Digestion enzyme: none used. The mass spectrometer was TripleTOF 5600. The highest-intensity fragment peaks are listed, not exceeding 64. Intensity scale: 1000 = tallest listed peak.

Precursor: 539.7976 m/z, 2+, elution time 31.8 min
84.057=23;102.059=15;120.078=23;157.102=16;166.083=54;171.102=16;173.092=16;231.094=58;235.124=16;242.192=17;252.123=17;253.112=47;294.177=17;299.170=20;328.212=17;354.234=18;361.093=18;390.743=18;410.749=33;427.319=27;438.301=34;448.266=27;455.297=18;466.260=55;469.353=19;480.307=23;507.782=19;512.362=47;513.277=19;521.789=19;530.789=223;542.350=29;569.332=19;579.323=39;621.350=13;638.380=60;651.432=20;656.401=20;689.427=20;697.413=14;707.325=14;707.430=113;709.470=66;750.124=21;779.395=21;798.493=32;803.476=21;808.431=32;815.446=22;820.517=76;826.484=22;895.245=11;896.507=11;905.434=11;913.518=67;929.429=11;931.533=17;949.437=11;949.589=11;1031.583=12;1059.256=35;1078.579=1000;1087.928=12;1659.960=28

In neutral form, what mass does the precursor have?
1077.581 Da, calculated as (m/z − 1.00728) × 2.

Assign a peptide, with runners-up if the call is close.
1) EELKRVASF [90%]

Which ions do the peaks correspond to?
{"530.789": "precursor-H2O++", "707.430": "y6", "820.517": "y7", "913.518": "b8", "231.094": "a2", "166.083": "y1", "579.323": "y5", "410.749": "y7++", "798.493": "a7", "120.078": "immonium F", "826.484": "b7", "803.476": "y7-NH3", "689.427": "y6-H2O", "931.533": "y8-H2O", "896.507": "b8-NH3"}

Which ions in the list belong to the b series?
b7 and b8.

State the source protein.
Phosphatidylinositol-3,5-bisphosphate 3-phosphatase MTMR2 (MTMR2, Q13614), residues 253 to 261.

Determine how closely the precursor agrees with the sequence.
Taking 539.7982 as the calculated m/z, the error equals -1.1 ppm.